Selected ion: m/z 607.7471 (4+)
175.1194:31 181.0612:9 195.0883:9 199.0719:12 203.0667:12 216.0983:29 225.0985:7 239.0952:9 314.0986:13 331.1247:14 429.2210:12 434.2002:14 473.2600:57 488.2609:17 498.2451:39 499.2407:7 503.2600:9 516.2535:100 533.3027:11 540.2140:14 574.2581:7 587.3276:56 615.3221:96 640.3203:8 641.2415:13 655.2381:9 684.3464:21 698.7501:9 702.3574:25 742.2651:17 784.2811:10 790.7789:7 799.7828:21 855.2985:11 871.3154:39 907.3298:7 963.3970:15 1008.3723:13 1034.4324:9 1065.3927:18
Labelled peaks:
y1: 175.12
y12++: 742.27
y13++: 799.78
y15++: 907.33
b4: 429.22
b5: 516.25
b6: 615.32
b7: 702.36
y13-H2O++: 790.78
y14-NH3++: 855.30
b5-H2O: 498.25
b7-H2O: 684.35
a5: 488.26
a6: 587.33
int. GH: 195.09
int. DS: 203.07
int. SQ: 216.10
int. HS: 225.10
int. SQD: 331.12
Top hit: RQGSSVSQDRDSEGHSEDS[Phospho]ER (60%); else RQGSSVSQDRDSEGHS[Phospho]EDSER (20%); else RQGSSVSQDRDS[Phospho]EGHSEDSER (5%); else none of these (15%)
The fragments leave the site open.
From protein: Filaggrin (FLG, P20930) | Organism: Homo sapiens | Precursor neutral mass: 2426.959 Da

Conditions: Sample origin: Homo sapiens. Conditions of this sample: material: reconstructed human epidermis; treatment: phthalic anhydride (13C). Digest: trypsin. Spectra from Q Exactive HF.